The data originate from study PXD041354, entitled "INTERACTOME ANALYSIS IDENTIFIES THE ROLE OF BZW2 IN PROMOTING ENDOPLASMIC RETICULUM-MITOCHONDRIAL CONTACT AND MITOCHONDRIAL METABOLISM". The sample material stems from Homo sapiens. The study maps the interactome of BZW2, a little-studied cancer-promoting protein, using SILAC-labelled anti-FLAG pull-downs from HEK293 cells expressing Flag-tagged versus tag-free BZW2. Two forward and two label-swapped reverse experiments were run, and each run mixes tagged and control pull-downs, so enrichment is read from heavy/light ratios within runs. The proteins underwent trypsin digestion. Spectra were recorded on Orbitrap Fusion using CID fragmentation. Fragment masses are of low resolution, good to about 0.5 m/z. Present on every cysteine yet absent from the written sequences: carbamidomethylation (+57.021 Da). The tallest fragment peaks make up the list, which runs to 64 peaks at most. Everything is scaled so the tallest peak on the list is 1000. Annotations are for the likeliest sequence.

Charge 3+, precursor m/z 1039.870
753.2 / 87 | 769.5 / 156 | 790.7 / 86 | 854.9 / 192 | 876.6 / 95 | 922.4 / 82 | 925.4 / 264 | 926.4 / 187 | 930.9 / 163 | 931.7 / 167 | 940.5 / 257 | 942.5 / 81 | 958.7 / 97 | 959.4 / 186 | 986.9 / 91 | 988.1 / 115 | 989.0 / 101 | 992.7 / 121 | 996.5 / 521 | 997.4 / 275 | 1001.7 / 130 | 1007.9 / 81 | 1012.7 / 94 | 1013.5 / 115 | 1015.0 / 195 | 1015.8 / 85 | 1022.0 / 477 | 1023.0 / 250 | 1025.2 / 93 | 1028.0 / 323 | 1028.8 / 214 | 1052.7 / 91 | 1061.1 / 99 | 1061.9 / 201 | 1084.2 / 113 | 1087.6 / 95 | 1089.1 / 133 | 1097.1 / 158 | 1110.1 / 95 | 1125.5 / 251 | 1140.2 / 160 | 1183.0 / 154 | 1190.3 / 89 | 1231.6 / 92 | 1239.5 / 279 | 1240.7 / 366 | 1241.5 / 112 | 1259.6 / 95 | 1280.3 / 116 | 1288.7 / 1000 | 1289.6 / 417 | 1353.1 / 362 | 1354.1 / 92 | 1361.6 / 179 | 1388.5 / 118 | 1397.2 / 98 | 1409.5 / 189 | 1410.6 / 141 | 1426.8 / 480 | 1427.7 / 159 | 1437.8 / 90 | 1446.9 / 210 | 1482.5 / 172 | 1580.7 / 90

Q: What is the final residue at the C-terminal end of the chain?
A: That is lysine (K).

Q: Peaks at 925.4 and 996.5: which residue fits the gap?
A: The gap amounts to 71.1; the matching residue is alanine (A) at residue mass 71.0.

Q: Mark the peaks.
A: 753.2 = y7 | 925.4 = y9 +GD | 996.5 = y10 +A | 1125.5 = y11 +E | 1239.5 = y12 +N | 1409.5 = y14 +GL | 769.5 = y15^2 +Q | 1140.2 = y21^2 | 1288.7 = y24^2 +PTV | 1353.1 = y25^2 +E | 1426.8 = y26^2 +F | 1580.7 = b13 | 854.9 = b14^2 +Q | 1097.1 = b19^2 | 1183.0 = b21^2 +GD | 1361.6 = b24^2 +DLE | 1397.2 = b25^2 +A | 1446.9 = b26^2 +V | 1482.5 = b27^2 +A | 926.4 = y9 13C | 997.4 = y10 13C | 1410.6 = y14 13C

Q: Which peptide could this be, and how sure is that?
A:
#1 EK[Label:13C(6)15N(2)]FEPTVFR[Label:13C(6)15N(4)]DTLVQGLNEAGDDLEAVAK[Label:13C(6)15N(2)] (0.99)

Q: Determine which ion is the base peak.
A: That peak, m/z 1288.7, is y24^2: the last 24 residues (PTVFRDTLVQGLNEAGDDLEAVAK), charge 2+.

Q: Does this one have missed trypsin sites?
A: Count: 0.